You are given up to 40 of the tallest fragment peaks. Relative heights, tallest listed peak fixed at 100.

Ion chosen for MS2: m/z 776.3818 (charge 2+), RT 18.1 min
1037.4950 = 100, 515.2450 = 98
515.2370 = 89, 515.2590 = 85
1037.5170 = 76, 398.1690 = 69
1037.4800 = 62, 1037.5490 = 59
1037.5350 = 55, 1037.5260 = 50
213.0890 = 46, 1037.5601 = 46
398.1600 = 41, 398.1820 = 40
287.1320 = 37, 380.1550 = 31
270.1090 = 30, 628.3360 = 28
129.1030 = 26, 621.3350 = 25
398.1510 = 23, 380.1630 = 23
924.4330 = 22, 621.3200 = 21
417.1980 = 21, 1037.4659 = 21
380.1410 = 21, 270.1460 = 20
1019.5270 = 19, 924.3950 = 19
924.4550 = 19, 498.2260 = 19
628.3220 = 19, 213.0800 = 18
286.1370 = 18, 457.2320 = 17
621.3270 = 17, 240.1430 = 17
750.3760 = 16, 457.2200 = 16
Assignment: SSLEKSYELPDGQV
Est. probability: 60%
Peak identities: 270.1090 (internal PDG), 270.1460 (b(3)-H2O), 286.1370 (y(3)-NH3), 398.1690 (internal PDGQ), 417.1980 (b(4)), 498.2260 (y(5)-NH3), 515.2450 (y(5)), 628.3360 (y(6)), 924.4330 (b(8)), 1037.5170 (b(9))

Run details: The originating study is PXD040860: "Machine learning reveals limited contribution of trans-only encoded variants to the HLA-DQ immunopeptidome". Source organism: Homo sapiens. Conditions of this sample: run type: fraction series; strain: IHW09052; material: HLA-homozygous B lymphoblastoid cells; medium: RPMI with 15% fetal bovine serum and sodium pyruvate; extract: HLA-DQ-bound peptides (SPVL3 antibody affinity eluate); fraction: RP-HPLC fraction 20. The workflow contained no protease digestion step. Source instrument: TripleTOF 5600.